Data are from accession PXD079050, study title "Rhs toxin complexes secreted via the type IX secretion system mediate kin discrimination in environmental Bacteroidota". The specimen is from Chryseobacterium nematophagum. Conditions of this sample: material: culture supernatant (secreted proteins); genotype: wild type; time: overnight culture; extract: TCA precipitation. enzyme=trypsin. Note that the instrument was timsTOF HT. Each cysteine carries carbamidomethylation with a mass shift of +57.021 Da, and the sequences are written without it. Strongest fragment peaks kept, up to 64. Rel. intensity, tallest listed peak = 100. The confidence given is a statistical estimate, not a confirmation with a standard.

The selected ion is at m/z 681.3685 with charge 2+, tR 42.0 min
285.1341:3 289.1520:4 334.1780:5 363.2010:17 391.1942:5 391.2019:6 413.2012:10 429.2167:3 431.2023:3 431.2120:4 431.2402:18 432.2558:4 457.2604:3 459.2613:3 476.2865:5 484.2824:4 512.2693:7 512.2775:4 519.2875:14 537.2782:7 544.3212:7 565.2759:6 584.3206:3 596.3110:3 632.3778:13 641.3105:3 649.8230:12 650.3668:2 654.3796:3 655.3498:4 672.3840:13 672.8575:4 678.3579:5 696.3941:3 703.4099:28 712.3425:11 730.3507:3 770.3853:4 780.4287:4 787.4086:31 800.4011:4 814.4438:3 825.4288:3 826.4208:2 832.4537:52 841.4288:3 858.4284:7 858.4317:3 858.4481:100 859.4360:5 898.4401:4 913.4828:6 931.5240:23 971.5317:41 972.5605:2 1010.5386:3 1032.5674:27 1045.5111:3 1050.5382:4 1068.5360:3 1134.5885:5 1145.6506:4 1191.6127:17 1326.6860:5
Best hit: GLGYIADQIHFK (99%)
Calculated mass: 1360.7139 Da; Error: +6.2 ppm; Intensity explained: 48%; Bonds covered: 9 of 11; From protein: glycine dehydrogenase (aminomethyl-transferring) (gcvP, A0A3M7TGG4); Species: Chryseobacterium nematophagum; Residues the ladder does not order: G1-L2, F11-K12
Ions assigned: 285.1341: internal HF, 334.1780: internal LGY, 363.2010: a4, 391.1942: b4, 431.2402: y3, 544.3212: y4, 596.3110: y10 2+, 655.3498: y5-NH3, 672.3840: y5, 672.8575: p-NH3 2+, 770.3853: y6-NH3, 787.4086: y6, 800.4011: b8-H2O, 841.4288: y7-NH3, 858.4481: y7, 913.4828: b9-H2O, 971.5317: y8, 1050.5382: b10-H2O, 1068.5360: b10, 1134.5885: y9, 1191.6127: y10